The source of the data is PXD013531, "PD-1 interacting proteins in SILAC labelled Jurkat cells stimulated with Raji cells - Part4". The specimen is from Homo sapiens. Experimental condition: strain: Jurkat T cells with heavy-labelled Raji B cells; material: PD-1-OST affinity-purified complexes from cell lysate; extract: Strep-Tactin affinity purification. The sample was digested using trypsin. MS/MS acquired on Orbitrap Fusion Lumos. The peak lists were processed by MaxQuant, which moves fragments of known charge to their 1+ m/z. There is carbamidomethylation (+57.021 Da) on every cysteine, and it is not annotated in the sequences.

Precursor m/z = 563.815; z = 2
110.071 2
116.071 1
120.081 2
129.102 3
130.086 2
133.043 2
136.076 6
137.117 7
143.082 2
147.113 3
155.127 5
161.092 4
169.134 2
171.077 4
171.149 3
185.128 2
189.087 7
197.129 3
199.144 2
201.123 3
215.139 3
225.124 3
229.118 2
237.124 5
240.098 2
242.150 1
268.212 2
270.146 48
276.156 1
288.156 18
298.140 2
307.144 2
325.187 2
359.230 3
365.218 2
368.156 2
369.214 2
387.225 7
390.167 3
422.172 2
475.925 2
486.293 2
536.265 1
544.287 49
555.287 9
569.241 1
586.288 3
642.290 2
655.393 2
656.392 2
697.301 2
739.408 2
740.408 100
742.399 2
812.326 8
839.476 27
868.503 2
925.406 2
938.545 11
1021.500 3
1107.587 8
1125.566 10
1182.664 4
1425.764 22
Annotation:
155.13 → y1+ +K(+8)
544.29 → y4+ +PYE
740.41 → y6+ +PV
839.48 → y7+ +V
938.55 → y8+ +V
189.09 → b2+ +ST
288.16 → b3+ +V
387.23 → b4+ +V
137.12 → y1-H2O+
171.08 → b2-H2O+
270.15 → b3-H2O+
369.21 → b4-H2O+
161.09 → a2+
359.23 → a4+
169.13 → int. VP-CO
171.15 → int. VV-CO
197.13 → int. VP
199.14 → int. VV
201.12 → int. TV
390.17 → int. PYE
586.29 → int. PVPYE
136.08 → Y immonium
Top candidate: STVVPVPYEK(+8), 0.99
Elemental formula: C46[13C]6H83N9[15N]2O16
Monoisotopic mass: 1125.6161 Da
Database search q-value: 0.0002
Protein: General transcription factor II-I (GTF2I, P78347)
Protein positions: 131-140
Protein's organism: Homo sapiens
Order taken from the database: S1-T2, P5-V6, P7-E9